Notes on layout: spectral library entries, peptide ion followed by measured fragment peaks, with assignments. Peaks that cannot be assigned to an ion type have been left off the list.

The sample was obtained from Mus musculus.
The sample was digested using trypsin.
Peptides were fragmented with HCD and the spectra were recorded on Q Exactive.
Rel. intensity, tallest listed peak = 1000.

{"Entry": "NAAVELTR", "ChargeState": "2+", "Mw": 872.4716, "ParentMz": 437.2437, "mz": [143.118, 158.092, 169.061, 171.112, 175.119, 186.087, 187.144, 197.128, 201.123, 215.139, 229.116, 239.114, 240.098, 257.125, 259.140, 276.167, 300.155, 356.193, 372.225, 389.252, 500.285, 518.294, 617.362, 688.399, 759.441], "intensity": [168, 1000, 146, 138, 726, 608, 71, 138, 109, 97, 95, 77, 176, 271, 184, 133, 97, 92, 100, 410, 101, 680, 752, 840, 102], "ion": ["int. AV-CO", "a(2)", "b(2)-NH3", "int. AV", "y(1)", "b(2)", "int. LT-CO", "int. LT-H2O", "int. VE-CO", "int. LT", "int. VE", "b(3)-H2O", "b(3)-NH3", "b(3)", "y(2)-NH3", "y(2)", "int. AVE", "b(4)", "y(3)-NH3", "y(3)", "y(4)-H2O", "y(4)", "y(5)", "y(6)", "y(7)"]}
ID confidence: near certain

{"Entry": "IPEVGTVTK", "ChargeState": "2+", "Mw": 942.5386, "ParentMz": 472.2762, "mz": [129.102, 130.086, 147.113, 183.149, 211.144, 347.227, 448.279, 579.312, 597.322, 604.365, 715.398, 733.407], "intensity": [701, 652, 648, 1000, 179, 92, 104, 85, 79, 117, 95, 386], "ion": ["y(1)-H2O", "y(1)-NH3", "y(1)", "a(2)", "b(2)", "y(3)", "y(4)", "b(6)-H2O", "b(6)", "y(6)", "y(7)-H2O", "y(7)"]}
ID confidence: near certain

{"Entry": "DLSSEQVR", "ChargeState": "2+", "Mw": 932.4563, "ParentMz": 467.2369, "mz": [158.092, 175.119, 201.123, 229.117, 402.246, 531.289, 618.317, 705.351], "intensity": [113, 682, 1000, 129, 76, 72, 145, 479], "ion": ["y(1)-NH3", "y(1)", "a(2)", "b(2)", "y(3)", "y(4)", "y(5)", "y(6)"]}
ID confidence: near certain